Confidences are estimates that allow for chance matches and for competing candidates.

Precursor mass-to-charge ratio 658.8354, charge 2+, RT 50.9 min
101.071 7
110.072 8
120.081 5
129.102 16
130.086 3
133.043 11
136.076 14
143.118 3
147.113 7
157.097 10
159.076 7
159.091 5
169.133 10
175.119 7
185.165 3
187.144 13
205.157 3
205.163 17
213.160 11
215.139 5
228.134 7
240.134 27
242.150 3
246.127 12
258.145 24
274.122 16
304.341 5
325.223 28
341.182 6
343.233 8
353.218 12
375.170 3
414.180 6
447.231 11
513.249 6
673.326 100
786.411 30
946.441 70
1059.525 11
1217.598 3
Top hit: VGTIC[Carbamidomethyl]LPEQGSR
Match confidence: high
Formula: C54H93N17O19S
Mass error: +0.6 ppm
Share of listed intensity explained: 72%
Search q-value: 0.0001
Observed mass: 1315.656 Da
Order not shown by the fragments: P7-E8, Q9-S11
Annotation:
101.071 imm(Q)
129.102 a2
133.043 imm(C(cam))
157.097 b2
159.076 internal-GT
175.119 y1
187.144 internal-TI-CO
215.139 internal-TI
240.134 b3-H2O
246.127 internal-IC[Carbamidomethyl]-CO
258.145 b3
274.122 internal-IC[Carbamidomethyl]
353.218 b4-H2O
375.170 internal-TIC[Carbamidomethyl]
447.231 y4
513.249 b5-H2O
673.326 y6
786.411 y7
946.441 y8
1059.525 y9
1217.598 y11

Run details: Enzyme: trypsin. Which instrument? Q Exactive.